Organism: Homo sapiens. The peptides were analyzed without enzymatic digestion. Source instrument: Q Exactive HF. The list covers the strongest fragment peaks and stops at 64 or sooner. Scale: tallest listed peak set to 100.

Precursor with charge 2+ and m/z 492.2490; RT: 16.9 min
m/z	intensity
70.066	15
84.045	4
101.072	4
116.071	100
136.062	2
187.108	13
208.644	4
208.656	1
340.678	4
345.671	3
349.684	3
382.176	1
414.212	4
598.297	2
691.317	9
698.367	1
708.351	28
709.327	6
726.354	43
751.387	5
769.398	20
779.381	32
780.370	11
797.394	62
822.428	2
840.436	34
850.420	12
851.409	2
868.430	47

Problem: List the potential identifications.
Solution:
#1 QERPSQAAP (99%)

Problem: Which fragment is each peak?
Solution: 116.071 is y1 | 797.394 is b7 | 868.430 is b8 | 726.354 is b6 | 840.436 is a8 | 779.381 is b7-H2O | 708.351 is b6-H2O | 769.398 is a7 | 70.066 is immonium P | 187.108 is y2 | 850.420 is b8-H2O | 780.370 is b7-NH3 | 709.327 is b6-NH3 | 101.072 is a1 | 414.212 is b3 | 84.045 is immonium E-H2O | 598.297 is b5 | 851.409 is b8-NH3